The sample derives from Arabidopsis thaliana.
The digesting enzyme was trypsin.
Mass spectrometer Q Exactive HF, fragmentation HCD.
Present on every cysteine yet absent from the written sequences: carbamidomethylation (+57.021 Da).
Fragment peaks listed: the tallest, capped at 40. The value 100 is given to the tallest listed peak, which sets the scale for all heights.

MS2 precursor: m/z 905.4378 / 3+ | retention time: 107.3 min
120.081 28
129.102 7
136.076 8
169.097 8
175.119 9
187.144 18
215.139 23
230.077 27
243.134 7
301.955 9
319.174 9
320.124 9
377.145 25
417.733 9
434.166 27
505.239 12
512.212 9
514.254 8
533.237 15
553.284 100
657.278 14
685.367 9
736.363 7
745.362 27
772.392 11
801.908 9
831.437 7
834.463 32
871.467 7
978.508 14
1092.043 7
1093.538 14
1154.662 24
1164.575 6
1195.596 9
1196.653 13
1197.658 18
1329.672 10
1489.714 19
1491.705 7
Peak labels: 175.12: y1, 319.17: y3, 553.28: y5, 834.46: y8, 417.73: y8++, 978.51: y10, 1093.54: y11, 1164.58: y12, 1489.71: y15, 745.36: y15++, 801.91: y16++, 230.08: b2, 377.15: b3, 434.17: b4, 533.24: b5, 736.36: y15-H2O++, 505.24: a5, 169.10: internal-PA, 215.14: internal-EI-CO, 243.13: internal-EI, 320.12: internal-W(+3.99)E, 512.21: internal-PNNAD, 120.08: immonium F
Call: NDFGVW(+3.99)EIFLPNNADGSPAIPHGSR
Reliability: 0.85
Other contenders: something unlisted (0.15)
Modifications: oxidation to kynurenine on W6; Elemental formula: C121H176N34O38; Monoisotopic mass: 2713.2885 Da; Measured neutral mass: 2713.292 Da